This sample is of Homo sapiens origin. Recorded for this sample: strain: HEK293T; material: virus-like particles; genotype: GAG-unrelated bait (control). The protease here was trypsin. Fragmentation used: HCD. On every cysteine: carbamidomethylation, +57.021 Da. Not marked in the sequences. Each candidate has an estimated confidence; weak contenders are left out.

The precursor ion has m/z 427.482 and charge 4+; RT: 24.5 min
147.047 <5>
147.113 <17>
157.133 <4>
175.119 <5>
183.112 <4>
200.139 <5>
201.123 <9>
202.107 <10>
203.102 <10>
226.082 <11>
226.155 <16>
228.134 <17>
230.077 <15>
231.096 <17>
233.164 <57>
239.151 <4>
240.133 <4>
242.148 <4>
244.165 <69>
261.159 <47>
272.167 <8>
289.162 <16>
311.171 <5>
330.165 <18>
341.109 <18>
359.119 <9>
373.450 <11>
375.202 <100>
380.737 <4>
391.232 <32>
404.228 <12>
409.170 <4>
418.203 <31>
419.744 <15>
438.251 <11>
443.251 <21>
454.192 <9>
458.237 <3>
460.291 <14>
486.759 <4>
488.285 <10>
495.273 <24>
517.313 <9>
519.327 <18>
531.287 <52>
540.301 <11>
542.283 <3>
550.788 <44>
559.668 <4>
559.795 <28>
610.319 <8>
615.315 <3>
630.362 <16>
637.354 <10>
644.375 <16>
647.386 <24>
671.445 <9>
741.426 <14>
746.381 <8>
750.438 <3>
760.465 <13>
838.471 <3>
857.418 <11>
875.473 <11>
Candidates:
- FLNLTENDIQKFPK (0.99)
Modifications: none | Molecular formula: C79H123N19O23 | Source protein: Lymphocyte cytosolic protein 2 (LCP2, Q13094) | Species: Homo sapiens | Precursor neutral mass: 1705.899 Da | Order taken from the database: F1-L2
Interpreted peaks: 147.113 = y_1 | 244.165 = y_2 | 391.232 = y_3 | 519.327 = y_4 | 647.386 = y_5 | 760.465 = y_6 | 380.737 = y_6++ | 438.251 = y_7++ | 495.273 = y_8++ | 559.795 = y_9++ | 610.319 = y_10++ | 261.159 = b_2 | 375.202 = b_3 | 488.285 = b_4 | 226.155 = y_2-H2O | 630.362 = y_5-NH3 | 486.759 = y_8-NH3++ | 550.788 = y_9-H2O++ | 233.164 = a_2 | 460.291 = a_4 | 200.139 = internal LN-CO | 203.102 = internal TE-CO | 228.134 = internal LN | 230.077 = internal ND | 231.096 = internal TE | 242.148 = internal IQ | 341.109 = internal END-H2O | 359.119 = internal END | 404.228 = internal QKF | 517.313 = internal IQKF